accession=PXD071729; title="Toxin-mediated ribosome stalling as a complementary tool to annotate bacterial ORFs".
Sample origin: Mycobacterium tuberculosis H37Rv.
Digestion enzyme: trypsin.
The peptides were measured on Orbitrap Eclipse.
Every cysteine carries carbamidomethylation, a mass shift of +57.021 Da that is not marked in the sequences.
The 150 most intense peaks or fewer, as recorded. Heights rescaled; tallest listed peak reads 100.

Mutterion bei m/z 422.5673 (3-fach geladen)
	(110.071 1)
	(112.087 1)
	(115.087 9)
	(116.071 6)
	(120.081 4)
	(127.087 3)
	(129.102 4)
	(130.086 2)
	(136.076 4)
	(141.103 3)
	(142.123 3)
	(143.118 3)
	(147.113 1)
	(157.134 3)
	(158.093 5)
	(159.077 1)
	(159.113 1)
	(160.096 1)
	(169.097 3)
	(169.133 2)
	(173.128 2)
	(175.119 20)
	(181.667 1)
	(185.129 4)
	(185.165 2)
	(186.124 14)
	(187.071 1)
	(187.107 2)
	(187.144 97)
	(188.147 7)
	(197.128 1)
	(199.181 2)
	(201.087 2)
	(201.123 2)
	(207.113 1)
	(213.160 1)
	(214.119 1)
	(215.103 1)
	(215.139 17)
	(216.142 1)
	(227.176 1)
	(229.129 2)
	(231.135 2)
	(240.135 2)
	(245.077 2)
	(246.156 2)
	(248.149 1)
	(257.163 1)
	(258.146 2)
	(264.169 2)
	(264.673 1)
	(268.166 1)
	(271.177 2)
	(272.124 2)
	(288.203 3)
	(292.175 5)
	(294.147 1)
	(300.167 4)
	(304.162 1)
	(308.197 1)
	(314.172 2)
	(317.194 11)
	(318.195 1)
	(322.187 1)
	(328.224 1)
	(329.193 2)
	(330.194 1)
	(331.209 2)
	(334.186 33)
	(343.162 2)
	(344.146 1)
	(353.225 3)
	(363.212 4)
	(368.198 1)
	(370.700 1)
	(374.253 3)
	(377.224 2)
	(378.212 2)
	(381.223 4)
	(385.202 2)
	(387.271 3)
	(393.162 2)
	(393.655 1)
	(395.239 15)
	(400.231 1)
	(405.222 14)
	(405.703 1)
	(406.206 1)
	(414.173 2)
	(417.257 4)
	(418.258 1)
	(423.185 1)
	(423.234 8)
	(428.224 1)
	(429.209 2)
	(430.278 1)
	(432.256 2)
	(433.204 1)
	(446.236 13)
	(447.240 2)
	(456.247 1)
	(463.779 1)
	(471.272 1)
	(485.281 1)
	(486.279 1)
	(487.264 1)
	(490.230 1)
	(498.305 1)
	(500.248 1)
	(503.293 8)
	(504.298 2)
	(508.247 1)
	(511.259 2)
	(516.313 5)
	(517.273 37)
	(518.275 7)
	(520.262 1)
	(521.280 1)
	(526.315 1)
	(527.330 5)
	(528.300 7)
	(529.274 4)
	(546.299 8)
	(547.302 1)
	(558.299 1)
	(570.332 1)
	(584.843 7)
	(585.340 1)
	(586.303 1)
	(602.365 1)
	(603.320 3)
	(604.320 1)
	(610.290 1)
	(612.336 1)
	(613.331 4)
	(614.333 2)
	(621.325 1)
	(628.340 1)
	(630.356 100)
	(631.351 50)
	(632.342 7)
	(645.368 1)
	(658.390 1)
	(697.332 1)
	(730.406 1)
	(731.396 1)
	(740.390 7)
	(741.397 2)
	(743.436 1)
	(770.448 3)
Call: none found
Observed mass: 1264.680 Da